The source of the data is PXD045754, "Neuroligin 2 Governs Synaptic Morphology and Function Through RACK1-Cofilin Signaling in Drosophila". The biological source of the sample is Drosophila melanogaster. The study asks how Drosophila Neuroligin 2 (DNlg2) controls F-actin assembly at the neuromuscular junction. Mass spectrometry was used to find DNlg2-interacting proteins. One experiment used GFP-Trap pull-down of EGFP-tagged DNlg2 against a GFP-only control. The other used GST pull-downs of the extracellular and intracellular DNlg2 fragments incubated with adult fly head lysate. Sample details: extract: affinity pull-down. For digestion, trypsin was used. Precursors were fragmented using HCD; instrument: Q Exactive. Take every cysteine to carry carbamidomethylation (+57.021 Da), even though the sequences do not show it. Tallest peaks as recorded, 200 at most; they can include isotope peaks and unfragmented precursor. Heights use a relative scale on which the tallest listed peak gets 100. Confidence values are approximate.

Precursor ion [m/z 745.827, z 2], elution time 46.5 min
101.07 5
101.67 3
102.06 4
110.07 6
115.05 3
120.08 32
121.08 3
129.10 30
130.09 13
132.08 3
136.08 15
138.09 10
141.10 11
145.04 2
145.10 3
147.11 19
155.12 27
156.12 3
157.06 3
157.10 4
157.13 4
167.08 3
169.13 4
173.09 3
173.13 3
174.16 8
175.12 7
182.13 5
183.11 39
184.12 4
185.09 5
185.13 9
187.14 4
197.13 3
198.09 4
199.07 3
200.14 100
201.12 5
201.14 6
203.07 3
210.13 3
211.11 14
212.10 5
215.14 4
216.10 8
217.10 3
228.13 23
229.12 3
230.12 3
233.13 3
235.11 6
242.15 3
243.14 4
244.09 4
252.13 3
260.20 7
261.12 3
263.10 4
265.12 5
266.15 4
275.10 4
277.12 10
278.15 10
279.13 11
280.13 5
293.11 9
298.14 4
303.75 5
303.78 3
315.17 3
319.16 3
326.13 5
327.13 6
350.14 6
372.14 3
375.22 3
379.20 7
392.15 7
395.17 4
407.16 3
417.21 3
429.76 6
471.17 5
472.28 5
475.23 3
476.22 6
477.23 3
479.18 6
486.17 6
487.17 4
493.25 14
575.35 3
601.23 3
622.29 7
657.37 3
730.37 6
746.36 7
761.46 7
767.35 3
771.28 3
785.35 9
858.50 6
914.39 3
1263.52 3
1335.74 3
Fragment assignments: 102.06 [immonium E], 120.08 [immonium F], 121.08 [immonium F 13C], 129.10 [y1-H2O], 130.09 [y1-NH3], 136.08 [immonium Y], 147.11 [y1], 173.13 [int. LS-CO], 183.11 [int. LS-H2O], 184.12 [int. LS-H2O 13C], 198.09 [int. NT-H2O], 200.14 [a2], 201.12 [int. LS], 201.14 [a2 13C], 203.07 [int. SD], 210.13 [b2-H2O], 211.11 [b2-NH3], 216.10 [int. NT], 217.10 [int. NT 13C], 228.13 [b2], 235.11 [int. DF-CO], 244.09 [int. EN], 261.12 [y2-NH3], 263.10 [int. DF], 265.12 [int. EY-CO], 275.10 [int. EY-H2O], 277.12 [int. FE], 278.15 [y2], 293.11 [int. EY], 298.14 [b3-NH3], 315.17 [b3], 350.14 [int. SDF], 379.20 [y3], 392.15 [int. DFE], 407.16 [int. YEN], 475.23 [y4-H2O], 476.22 [y4-NH3], 479.18 [int. SDFE], 493.25 [y4], 622.29 [y5], 767.35 [y6-H2O], 785.35 [y6], 914.39 [y7], 1263.52 [y10]
Proposed sequence: NLSDFEYENTMK (confidence 99%)
Mods: none
Calculated mass: 1489.6395 Da
Share of listed intensity explained: 61%
Backbone bonds with an ion: 9 of 11
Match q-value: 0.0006
Source protein: RE14391p (Sec63, Q9VS57)
Residues: 425-436
Taxon: Drosophila melanogaster
Order taken from the database: N1-L2, D4-F5